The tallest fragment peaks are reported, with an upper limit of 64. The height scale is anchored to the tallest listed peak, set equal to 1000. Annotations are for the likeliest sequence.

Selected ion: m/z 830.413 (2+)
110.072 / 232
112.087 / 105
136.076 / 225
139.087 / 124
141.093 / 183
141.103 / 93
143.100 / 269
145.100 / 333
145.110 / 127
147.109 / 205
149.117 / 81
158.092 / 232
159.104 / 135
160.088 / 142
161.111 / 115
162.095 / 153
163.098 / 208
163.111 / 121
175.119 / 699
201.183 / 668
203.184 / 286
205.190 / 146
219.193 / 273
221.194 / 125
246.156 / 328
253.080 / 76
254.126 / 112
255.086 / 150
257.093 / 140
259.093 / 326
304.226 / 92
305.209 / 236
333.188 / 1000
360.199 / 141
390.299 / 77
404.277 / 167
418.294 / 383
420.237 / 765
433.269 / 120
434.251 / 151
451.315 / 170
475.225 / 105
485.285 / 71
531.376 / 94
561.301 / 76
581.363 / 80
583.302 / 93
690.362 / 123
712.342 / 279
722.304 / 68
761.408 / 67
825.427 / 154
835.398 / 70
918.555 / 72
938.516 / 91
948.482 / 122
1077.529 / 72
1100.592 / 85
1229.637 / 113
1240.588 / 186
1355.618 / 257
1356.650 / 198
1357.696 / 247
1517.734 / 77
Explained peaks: none
Hits: unknown

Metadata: Biological source: Homo sapiens. Experimental condition: material: uterosacral ligament connective tissue. Proteolysis was carried out with trypsin. Spectrometer: Q Exactive.